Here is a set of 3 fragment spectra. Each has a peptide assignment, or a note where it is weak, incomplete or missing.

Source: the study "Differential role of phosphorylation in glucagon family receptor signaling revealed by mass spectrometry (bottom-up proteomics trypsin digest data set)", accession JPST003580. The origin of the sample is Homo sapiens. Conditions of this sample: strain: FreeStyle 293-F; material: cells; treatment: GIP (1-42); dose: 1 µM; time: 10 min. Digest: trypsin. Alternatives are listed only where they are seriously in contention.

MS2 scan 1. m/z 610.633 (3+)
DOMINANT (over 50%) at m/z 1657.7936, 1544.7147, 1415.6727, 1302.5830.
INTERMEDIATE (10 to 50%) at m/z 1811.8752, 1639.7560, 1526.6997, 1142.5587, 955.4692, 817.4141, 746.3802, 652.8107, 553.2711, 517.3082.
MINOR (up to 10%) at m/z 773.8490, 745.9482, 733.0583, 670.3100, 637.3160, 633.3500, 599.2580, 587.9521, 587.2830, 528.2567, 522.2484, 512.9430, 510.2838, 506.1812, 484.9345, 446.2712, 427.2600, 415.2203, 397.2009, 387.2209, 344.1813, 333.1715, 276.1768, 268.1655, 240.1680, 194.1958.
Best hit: ATIELC[+57.0215]STHANDASALR
Assignment confidence: 99%
Chemical formula: C74H124N24O28S | Monoisotopic mass: 1828.8738 Da | From protein: Exportin-2 (CSE1L, P55060) | Measured neutral mass: 1828.877 Da
Matched peaks: {"y14": 1544.7147, "y12": 1302.5830, "y15": 1657.7936, "y13": 1415.6727, "y14-H2O": 1526.6997, "y15 3+": 553.2711, "y11": 1142.5587, "y8": 817.4141, "y15-H2O": 1639.7560, "y7": 746.3802, "y5": 517.3082, "b4": 415.2203, "y10 2+": 528.2567, "b3-H2O": 268.1655, "b4-H2O": 397.2009, "y4": 446.2712, "b5-H2O": 510.2838, "b6-H2O": 670.3100, "TIE internal": 344.1813, "a4": 387.2209}

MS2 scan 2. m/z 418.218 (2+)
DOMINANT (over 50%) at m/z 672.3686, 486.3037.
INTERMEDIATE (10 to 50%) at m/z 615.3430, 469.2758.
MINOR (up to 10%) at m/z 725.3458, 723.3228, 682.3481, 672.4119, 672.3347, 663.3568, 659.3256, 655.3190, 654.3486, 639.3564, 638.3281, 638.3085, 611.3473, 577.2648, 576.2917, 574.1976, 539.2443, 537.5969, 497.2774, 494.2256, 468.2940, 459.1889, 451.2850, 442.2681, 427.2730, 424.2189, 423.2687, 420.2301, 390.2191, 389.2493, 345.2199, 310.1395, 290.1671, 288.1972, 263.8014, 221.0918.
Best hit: YGEPTLR
Assignment confidence: 98%
Chemical formula: C37H58N10O12 | Monoisotopic mass: 834.4236 Da | From protein: 26S proteasome non-ATPase regulatory subunit 2 (PSMD2, Q13200) | Measured neutral mass: 834.421 Da
Matched peaks: {"y4": 486.3037, "y6": 672.3686, "y5": 615.3430, "y4-NH3": 469.2758, "y6-H2O": 654.3486, "y3": 389.2493, "y4-H2O": 468.2940, "b2": 221.0918}

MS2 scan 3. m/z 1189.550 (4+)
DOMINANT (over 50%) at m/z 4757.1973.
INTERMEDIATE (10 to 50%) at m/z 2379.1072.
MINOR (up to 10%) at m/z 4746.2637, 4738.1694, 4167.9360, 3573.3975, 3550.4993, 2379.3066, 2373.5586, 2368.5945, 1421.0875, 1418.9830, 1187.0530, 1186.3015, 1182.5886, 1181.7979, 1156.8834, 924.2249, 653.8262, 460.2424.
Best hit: none found
Measured neutral mass: 4754.171 Da